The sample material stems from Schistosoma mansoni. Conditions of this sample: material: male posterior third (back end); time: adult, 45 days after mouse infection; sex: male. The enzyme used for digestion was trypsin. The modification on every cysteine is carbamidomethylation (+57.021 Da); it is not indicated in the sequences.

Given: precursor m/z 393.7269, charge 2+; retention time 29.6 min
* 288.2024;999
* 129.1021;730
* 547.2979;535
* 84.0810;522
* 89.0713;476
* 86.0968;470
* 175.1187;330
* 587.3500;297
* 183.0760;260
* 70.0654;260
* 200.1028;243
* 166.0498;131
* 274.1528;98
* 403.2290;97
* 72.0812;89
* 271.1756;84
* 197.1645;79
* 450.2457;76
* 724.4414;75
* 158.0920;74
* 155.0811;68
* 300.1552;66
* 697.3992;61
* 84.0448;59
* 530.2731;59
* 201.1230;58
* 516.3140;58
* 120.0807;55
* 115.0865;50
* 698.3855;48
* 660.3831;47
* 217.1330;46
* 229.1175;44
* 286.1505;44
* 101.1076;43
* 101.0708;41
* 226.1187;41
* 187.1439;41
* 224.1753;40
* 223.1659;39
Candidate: AQALDLR
Confidence in the match: 0.99
Mods: none
Theoretical neutral mass: 785.4396 Da
Intensity explained: 47%
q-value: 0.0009
Observed mass: 785.439 Da
Assigned peaks: 288.2024 [y2], 86.0968 [imm L/I], 175.1187 [y1], 587.3500 [y5], 183.0760 [b2-NH3], 200.1028 [b2], 403.2290 [y3], 271.1756 [y2-NH3], 158.0920 [y1-NH3], 300.1552 [int ALD], 697.3992 [y6-H2O], 84.0448 [imm Q-NH3], 201.1230 [int LD-CO], 516.3140 [y4], 698.3855 [y6-NH3], 229.1175 [int LD], 101.0708 [imm Q]